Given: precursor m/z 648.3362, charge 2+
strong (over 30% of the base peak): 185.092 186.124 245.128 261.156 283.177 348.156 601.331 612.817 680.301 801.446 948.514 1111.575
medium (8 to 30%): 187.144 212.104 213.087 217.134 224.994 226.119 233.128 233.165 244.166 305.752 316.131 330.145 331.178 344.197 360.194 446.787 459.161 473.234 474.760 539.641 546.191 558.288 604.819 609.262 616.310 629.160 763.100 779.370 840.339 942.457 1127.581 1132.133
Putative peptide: SPYFSIKDNPK [99%]
Elemental formula: C60H90N14O18
Theoretical neutral mass: 1294.6558 Da
Bonds covered: 7 of 10
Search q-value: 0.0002
Source protein: Amine oxidase domain-containing protein (CT1357, Q8KCQ6)
Protein positions: 360-370
Protein's organism: Chlorobaculum tepidum
Measured neutral mass: 1294.658 Da
Peptide ends: one end was not made by the enzyme
Annotated peaks: [(801.446, "y7"), (948.514, "y8"), (185.092, "b2"), (1111.575, "y9"), (348.156, "b3"), (601.331, "y5"), (604.819, "y10^2"), (244.166, "y2"), (330.145, "b3-H2O"), (473.234, "y4"), (474.760, "y8^2")]

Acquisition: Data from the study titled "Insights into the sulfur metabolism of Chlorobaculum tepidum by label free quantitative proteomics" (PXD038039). Sampled organism(s): Chlorobaculum tepidum TLS. Conditions of this sample: material: whole cell lysate; time: 40 hours post incubation. Proteins were cut into peptides with trypsin. Acquired with HCD fragmentation.